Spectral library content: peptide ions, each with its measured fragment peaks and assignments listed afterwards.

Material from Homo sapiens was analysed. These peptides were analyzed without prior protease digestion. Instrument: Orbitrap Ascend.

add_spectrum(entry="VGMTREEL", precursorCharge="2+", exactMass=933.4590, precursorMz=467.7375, peaks=[(120.081,23),(129.102,22,"a2"),(132.102,34,"y1"),(136.076,14),(157.097,33,"b2"),(182.081,14),(203.118,19),(210.110,10),(231.171,21),(243.134,12,"y2-H2O"),(251.121,11),(309.145,15),(352.162,14),(371.167,12),(419.171,11),(518.240,44,"int. MTRE"),(545.287,11,"b5"),(546.288,31,"y4"),(575.260,42),(606.300,14),(611.324,15),(629.323,15,"y5-H2O"),(639.321,56),(647.280,19),(647.337,208,"y5"),(656.336,11),(665.293,14),(674.331,18,"b6"),(676.313,18),(703.319,184),(710.395,28),(722.312,16),(757.355,26),(760.363,15,"y6-H2O"),(774.390,41),(778.377,305,"y6"),(802.387,38),(803.376,102,"b7"),(817.385,65,"y7-H2O"),(835.398,999,"y7")])
Match probability: 0.99